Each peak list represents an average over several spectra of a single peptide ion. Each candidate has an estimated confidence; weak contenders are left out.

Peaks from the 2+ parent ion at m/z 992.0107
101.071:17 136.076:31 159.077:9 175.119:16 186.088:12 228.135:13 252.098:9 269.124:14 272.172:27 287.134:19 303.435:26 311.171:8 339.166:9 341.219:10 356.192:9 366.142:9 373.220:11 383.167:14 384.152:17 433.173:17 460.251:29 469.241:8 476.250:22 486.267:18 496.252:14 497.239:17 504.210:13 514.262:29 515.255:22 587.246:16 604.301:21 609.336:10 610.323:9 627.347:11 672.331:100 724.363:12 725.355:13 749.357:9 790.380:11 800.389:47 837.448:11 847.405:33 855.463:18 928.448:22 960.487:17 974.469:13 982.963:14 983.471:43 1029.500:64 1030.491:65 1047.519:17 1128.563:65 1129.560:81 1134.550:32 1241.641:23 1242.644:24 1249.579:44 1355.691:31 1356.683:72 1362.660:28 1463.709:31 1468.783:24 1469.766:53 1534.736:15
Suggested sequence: SAQGGIIN[Deamidated]IVTQQPDSTPR (99%)
Mods: deamidation on N8
Calculated monoisotopic mass: 1982.0069 Da
Backbone bonds with an ion: 14 of 18
Peak annotations: 672.331 y(6) | 1129.560 y(10) M+1 | 1356.683 y(12) | 1128.563 y(10) | 1030.491 y(9) M+1 | 1029.500 y(9) | 1469.766 y(13) | 800.389 y(7) | 460.251 y(4) | 514.262 b(6) | 272.172 y(2) | 1242.644 y(11) M+1 | 1241.641 y(11) | 515.255 y(9)++ | 928.448 y(8) | 287.134 b(3) | 486.267 a(6) | 855.463 b(9) | 101.071 imm. Q | 384.152 b(5)-NH3 | 497.239 b(6)-NH3 | 175.119 y(1) | 496.252 b(6)-H2O | 269.124 b(3)-H2O | 383.167 b(5)-H2O | 228.135 internal GGI | 724.363 b(8)-H2O | 186.088 internal QG | 837.448 b(9)-H2O | 627.347 b(7) | 373.220 y(3) | 609.336 b(7)-H2O | 341.219 internal GGII | 356.192 y(3)-NH3 | 159.077 b(2) | 610.323 b(7)-NH3

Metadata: Sample: Escherichia coli. Spectra were acquired by HCD fragmentation.